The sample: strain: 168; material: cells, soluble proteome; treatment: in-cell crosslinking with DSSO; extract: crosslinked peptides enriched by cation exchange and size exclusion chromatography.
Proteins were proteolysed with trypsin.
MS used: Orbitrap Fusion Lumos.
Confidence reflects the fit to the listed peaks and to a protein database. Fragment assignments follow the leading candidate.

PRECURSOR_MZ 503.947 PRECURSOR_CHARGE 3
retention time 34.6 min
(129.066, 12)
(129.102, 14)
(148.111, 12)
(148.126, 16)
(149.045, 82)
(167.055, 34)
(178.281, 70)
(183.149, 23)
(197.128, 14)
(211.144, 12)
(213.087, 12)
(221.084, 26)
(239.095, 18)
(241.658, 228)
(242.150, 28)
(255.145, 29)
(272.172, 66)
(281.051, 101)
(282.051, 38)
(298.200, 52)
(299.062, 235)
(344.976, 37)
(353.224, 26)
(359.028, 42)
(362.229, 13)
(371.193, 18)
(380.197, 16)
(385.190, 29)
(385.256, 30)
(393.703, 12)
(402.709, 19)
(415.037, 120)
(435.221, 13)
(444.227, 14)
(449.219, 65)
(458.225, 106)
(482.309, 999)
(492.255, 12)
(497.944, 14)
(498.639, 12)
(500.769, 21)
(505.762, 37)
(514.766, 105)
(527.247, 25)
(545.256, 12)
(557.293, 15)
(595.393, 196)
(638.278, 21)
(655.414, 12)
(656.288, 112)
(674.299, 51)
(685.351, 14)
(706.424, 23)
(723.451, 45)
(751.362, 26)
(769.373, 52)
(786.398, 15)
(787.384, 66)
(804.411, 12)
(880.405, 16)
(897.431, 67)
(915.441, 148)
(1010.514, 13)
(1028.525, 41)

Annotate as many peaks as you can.
272.172: y2 +PR, 385.256: y3 +L, 482.309: y4 +P, 241.658: y4²⁺, 595.393: y5 +L, 298.200: y5²⁺, 723.451: y6 +Q, 362.229: y6²⁺, 545.256: b5, 674.299: b6 +E, 787.384: b7 +L, 915.441: b8 +Q, 458.225: b8²⁺, 1028.525: b9 +L, 514.766: b9²⁺, 255.145: y2-NH3, 706.424: y6-NH3, 213.087: b2-H2O, 527.247: b5-H2O, 656.288: b6-H2O, 769.373: b7-H2O, 385.190: b7-H2O²⁺, 897.431: b8-H2O, 449.219: b8-H2O²⁺, 1010.514: b9-H2O, 505.762: b9-H2O²⁺, 497.944: precursor-H2O³⁺, 183.149: int LP-CO, 211.144: int LP, 242.150: int LQ, 371.193: int ELQ

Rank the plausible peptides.
1) ETKGEELQLPLPR (99%)

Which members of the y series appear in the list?
y2, y3, y4, y5 and y6.

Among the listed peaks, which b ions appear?
b5, b6, b7, b8 and b9.